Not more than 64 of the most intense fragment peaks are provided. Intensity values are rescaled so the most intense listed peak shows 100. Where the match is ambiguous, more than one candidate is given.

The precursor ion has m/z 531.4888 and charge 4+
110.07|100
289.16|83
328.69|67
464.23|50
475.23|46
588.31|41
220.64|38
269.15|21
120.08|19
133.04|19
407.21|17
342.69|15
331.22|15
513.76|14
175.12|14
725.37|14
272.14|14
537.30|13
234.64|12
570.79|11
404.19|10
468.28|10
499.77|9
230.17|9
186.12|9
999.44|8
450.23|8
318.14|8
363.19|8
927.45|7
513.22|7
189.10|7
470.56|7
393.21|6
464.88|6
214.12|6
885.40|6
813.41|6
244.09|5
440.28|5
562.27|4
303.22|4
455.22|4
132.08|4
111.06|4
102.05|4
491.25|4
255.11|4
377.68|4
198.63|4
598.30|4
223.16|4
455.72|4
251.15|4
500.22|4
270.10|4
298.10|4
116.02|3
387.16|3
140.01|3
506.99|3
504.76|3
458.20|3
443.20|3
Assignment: [TMT6plex]-THS[Phospho]FENVNC[Carbamidomethyl]HLADNR (prob. 99%)
Elemental formula: C82[13C]4H133N27[15N]O31PS
Share of listed intensity explained: 77%
Source protein: DENN domain containing 4C (Dennd4c, A0ABK0L1E9)
Residues: 1145-1159
Measured neutral mass: 2121.926 Da
Ions assigned:
* 175.12 = y1
* 289.16 = y2
* 404.19 = y3
* 475.23 = y4
* 588.31 = y5
* 725.37 = y6
* 363.19 = y6(2+)
* 885.40 = y7
* 443.20 = y7(2+)
* 999.44 = y8
* 500.22 = y8(2+)
* 331.22 = b1
* 468.28 = b2
* 234.64 = b2(2+)
* 318.14 = b3(2+)
* 513.22 = b6(2+)
* 272.14 = y2-NH3
* 387.16 = y3-NH3
* 458.20 = y4-NH3
* 537.30 = b3-H3PO4
* 269.15 = b3-H3PO4(2+)
* 342.69 = b4-H3PO4(2+)
* 813.41 = b5-H3PO4
* 407.21 = b5-H3PO4(2+)
* 927.45 = b6-H3PO4
* 464.23 = b6-H3PO4(2+)
* 513.76 = b7-H3PO4(2+)
* 570.79 = b8-H3PO4(2+)
* 303.22 = a1
* 440.28 = a2
* 506.99 = precursor-H3PO4(4+)
* 186.12 = int NV-CO
* 214.12 = int NV
* 223.16 = int HL-CO
* 244.09 = int EN
* 251.15 = int HL
* 270.10 = int C[Carbamidomethyl]H-CO
* 298.10 = int C[Carbamidomethyl]H
* 102.05 = E immonium
* 110.07 = H immonium
* 120.08 = F immonium
* 133.04 = C(cam) immonium
* 230.17 = whole tag

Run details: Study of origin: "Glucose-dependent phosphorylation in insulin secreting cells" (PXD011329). Derived from Rattus norvegicus. The sample: strain: INS-1E; material: cell lysate; medium: Krebs-Ringer bicarbonate HEPES buffer; extract: TiO2 phosphopeptide-enriched; multiplexed conditions: high glucose 16.7 mM and low glucose 2.5 mM at 5, 30 and 60 min. Digestion: trypsin. Instrument of acquisition: LTQ Orbitrap Elite.